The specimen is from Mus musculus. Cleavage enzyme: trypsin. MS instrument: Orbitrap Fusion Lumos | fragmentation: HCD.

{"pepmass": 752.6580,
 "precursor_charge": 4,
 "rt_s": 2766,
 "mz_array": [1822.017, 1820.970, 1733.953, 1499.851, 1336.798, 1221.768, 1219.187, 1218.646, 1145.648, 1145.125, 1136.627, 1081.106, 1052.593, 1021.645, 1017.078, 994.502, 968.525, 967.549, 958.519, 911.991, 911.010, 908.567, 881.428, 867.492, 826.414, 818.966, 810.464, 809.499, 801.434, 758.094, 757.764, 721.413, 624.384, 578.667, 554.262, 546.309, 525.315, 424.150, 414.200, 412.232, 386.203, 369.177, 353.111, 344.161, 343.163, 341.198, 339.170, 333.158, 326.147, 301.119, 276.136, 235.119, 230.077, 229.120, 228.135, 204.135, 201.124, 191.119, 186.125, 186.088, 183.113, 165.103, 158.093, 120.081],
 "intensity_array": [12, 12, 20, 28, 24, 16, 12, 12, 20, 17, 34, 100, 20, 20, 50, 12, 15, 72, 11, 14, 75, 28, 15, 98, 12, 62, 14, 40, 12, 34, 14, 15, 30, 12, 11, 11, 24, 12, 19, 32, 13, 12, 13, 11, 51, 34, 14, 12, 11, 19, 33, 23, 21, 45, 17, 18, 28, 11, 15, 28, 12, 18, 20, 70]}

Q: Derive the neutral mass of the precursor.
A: The neutral mass is 3006.603 Da, from (m/z − 1.00728) × 4.

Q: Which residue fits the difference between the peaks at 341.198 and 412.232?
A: The distance between the peaks is 71.034, which fits the residue mass of alanine (A), 71.037.

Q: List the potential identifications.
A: LDNASAFQGAVISPHYDSLLVK[+57.0215]VIAHGK
Reliability: 0.90

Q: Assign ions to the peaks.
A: 120.081: immonium F; 158.093: internal NA-CO; 186.088: internal NA; 186.125: y_2-H2O; 201.124: a_2; 204.135: y_2; 228.135: internal GAV; 229.120: b_2; 230.077: internal DN; 235.119: internal PH; 276.136: internal FQ; 333.158: internal FQG; 341.198: y_3; 343.163: b_3; 386.203: a_4; 412.232: y_4; 414.200: b_4; 525.315: y_5; 546.309: y_14+++; 554.262: b_6-H2O; 578.667: y_15+++; 624.384: y_6; 809.499: y_7; 810.464: y_14-NH3++; 818.966: y_14++; 867.492: y_15++; 908.567: y_8; 911.010: y_16++; 967.549: y_17++; 1017.078: y_18++; 1021.645: y_9; 1052.593: y_19++; 1081.106: y_20++; 1136.627: y_21-NH3++; 1145.125: y_21++; 1221.768: y_11; 1336.798: y_12; 1499.851: y_13; 1733.953: y_15; 1820.970: y_16

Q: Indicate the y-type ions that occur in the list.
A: y2, y3, y4, y5, y6, y7, y8, y9, y11, y12, y13, y14, y15, y16, y17, y18, y19, y20 and y21.

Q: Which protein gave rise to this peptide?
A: Pyruvate carboxylase, mitochondrial (Pc, Q05920), residues 407 to 434 (not unique: other genes encoding it, 1).

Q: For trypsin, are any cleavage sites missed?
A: Zero.